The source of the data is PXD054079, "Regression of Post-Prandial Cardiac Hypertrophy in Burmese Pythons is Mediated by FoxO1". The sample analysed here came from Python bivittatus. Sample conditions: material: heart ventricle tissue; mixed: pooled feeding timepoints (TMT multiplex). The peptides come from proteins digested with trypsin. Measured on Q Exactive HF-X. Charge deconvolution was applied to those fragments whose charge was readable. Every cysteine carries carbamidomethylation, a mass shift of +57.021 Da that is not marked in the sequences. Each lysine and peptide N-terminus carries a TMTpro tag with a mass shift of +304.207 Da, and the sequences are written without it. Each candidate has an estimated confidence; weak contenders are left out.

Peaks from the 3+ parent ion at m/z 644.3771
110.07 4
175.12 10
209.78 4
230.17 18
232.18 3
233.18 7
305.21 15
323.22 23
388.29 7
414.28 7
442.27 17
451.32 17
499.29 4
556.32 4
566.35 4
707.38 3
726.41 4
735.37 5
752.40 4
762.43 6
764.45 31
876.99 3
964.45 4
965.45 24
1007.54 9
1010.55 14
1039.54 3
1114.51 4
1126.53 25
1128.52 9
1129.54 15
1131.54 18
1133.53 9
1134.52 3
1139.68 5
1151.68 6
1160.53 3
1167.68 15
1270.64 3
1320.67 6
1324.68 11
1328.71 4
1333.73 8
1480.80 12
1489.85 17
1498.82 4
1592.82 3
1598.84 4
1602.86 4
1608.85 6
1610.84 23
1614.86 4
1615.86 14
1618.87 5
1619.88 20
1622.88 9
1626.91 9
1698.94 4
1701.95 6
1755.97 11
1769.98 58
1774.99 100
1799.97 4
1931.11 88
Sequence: no peptide assigned